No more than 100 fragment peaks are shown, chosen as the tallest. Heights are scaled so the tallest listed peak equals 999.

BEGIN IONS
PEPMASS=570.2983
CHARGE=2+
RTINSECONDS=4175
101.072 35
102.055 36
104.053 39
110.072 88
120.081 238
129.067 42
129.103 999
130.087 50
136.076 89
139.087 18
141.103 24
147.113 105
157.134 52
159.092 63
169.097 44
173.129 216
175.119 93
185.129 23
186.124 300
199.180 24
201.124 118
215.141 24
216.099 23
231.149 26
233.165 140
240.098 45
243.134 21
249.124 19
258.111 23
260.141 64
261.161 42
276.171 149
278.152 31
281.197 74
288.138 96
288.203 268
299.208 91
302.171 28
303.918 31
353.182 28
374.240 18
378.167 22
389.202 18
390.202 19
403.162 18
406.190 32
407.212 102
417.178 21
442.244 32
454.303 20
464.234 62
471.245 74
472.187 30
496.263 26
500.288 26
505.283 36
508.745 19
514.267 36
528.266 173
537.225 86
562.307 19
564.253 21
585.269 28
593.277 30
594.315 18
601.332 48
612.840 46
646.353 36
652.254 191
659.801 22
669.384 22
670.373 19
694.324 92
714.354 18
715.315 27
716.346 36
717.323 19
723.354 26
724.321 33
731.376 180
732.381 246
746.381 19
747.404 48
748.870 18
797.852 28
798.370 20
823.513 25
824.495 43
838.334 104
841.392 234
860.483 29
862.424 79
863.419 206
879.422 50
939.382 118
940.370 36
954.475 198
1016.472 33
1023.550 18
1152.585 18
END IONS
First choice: GKIFTEWMK
Probability: 99%
Runners-up: none found
Formula: C54H82N12O13S
Error: -2.2 ppm
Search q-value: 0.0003
Neutral mass: 1138.582 Da
Order taken from the database: G1-K2
Fragment matches:
- imm E, 102.055
- imm M, 104.053
- imm F, 120.081
- y1-H2O, 129.103
- y1-NH3, 130.087
- y1, 147.113
- imm W, 159.092
- b2-NH3, 169.097
- b2, 186.124
- y2-H2O, 260.141
- y2, 278.152
- b3-H2O, 281.197
- y4-H2O^2+, 288.138
- b3, 299.208
- internal-FTE, 378.167
- internal-TEW, 417.178
- y3, 464.234
- y4, 593.277
- y5, 694.324
- y6, 841.392
- y7, 954.475
Likely interfering peptide: FKMPEMNIK (2+), giving b2 276.171, y3 374.240, b3 407.212, y4 505.283, y6 731.376

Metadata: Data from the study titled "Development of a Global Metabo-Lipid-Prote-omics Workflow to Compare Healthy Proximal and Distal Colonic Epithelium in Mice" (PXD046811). This one is from Mus musculus. The sample: genotype: wild type; health: healthy. Proteolysis was carried out with trypsin. Spectra were acquired by HCD fragmentation; the instrument was Q Exactive HF-X.